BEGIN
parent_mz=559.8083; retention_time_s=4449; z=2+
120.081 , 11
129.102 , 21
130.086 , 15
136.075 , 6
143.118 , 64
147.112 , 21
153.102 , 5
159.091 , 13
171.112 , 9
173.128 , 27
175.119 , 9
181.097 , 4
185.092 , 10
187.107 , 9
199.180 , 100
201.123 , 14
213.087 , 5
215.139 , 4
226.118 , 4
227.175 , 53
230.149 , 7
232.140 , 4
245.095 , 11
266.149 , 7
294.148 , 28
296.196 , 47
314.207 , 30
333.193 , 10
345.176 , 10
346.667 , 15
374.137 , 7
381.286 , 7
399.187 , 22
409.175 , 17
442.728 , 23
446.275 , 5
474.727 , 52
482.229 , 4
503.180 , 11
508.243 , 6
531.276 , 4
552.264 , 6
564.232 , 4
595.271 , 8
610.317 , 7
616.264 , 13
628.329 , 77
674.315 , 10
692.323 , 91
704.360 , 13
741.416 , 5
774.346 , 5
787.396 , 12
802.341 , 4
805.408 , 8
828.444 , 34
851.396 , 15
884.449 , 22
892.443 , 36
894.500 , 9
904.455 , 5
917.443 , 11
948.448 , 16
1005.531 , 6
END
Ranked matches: {"LLSLPSVDM[Oxidation]K": 0.99}
Modifications: oxidation on M9
Molecular formula: C49H87N11O16S
Calculated monoisotopic mass: 1117.6053 Da
Precursor mass error: -2.9 ppm
Matched intensity: 65%
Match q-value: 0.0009
Order not shown by the fragments: none
Assigned peaks:
* 199.180 = a2
* 692.323 = y6
* 628.329 = y6-CH4SO
* 227.175 = b2
* 296.196 = b3-H2O
* 892.443 = y8
* 828.444 = y8-CH4SO
* 314.207 = b3
* 294.148 = y2
* 173.128 = int. LS-CO
* 399.187 = int. PSVD
* 129.102 = y1-H2O
* 147.112 = y1
* 409.175 = y3
* 130.086 = y1-NH3
* 346.667 = y6^2
* 201.123 = int. LS
* 787.396 = y7-H2O
* 185.092 = int. PS
* 674.315 = y6-H2O
* 345.176 = y3-CH4SO
* 187.107 = int. SV
* 595.271 = y5
* 805.408 = y7
* 230.149 = y2-CH4SO
* 508.243 = y4
* 1005.531 = y9
* 741.416 = y7-CH4SO
* 531.276 = y5-CH4SO

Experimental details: Organism: Marchantia polymorpha. For digestion, trypsin was used. Tandem mass spectra were obtained on Orbitrap Exploris 480 by means of HCD fragmentation.